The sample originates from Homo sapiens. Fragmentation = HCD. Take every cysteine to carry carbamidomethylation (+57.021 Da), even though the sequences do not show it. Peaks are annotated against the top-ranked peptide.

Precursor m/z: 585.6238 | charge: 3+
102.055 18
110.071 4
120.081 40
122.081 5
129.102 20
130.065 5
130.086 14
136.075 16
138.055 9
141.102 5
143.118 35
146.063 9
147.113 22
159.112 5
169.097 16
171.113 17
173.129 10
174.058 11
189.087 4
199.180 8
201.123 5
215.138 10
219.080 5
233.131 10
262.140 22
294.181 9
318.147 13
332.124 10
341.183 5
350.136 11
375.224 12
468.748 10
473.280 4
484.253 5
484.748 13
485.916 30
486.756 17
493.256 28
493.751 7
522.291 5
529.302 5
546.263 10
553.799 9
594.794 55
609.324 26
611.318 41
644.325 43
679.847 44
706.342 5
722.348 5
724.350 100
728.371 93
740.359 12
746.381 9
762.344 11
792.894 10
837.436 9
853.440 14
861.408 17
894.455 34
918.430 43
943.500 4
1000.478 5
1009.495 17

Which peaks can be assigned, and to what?
120.081 is imm. F, 129.102 is y1-18, 130.086 is y1-17, 143.118 is int GI-28, 147.113 is y1, 159.112 is a2, 169.097 is b2-18, 171.113 is int GI, 189.087 is int TS, 262.140 is y2, 332.124 is int DSF-18, 350.136 is int DSF, 375.224 is y3, 522.291 is y4, 609.324 is y5, 706.342 is y6-18, 724.350 is y6, 728.371 is b7-18, 746.381 is b7, 837.436 is y7, 861.408 is b8, 894.455 is y8, 918.430 is b9

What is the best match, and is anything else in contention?
VSRTSNTDGIDSFLDK
Reliability: almost certain, 99%
Other candidates: none

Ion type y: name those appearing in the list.
y1, y2, y3, y4, y5, y6, y7 and y8.

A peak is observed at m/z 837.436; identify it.
m/z 837.436 is labelled y7, which refers to the last 7 residues (IDSFLDK), charge 1+.

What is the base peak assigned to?
At m/z 724.350: y6, corresponding to the last 6 residues (DSFLDK), charge 1+.